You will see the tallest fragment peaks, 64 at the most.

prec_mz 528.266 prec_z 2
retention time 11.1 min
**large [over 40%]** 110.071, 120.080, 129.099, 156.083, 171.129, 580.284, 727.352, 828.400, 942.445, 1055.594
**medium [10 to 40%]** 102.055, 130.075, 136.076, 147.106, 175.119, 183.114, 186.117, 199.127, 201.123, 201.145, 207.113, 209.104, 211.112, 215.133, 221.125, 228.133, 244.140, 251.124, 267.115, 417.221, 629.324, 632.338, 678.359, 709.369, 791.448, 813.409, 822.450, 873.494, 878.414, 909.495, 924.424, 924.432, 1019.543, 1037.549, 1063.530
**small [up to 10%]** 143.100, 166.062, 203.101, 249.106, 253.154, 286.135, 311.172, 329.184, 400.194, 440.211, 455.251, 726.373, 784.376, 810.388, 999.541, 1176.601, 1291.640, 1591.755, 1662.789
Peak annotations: imm(F) at 120.080, imm(Y) at 136.076, y_1 at 175.119, b_2 at 228.133, b_3-H2O at 311.172, b_3 at 329.184, y_3-NH3 at 400.194, y_3 at 417.221, y_4 at 580.284, y_5 at 727.352, y_6-H2O at 810.388, y_6 at 828.400, y_7-H2O at 924.432, y_7 at 942.445
Possible sequences: {"LNTFYNQR": "99%"}
Formula: C47H70N14O14 | Explained intensity: 34% | Order not shown by the fragments: N6-Q7

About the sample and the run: Proteins were proteolysed with trypsin.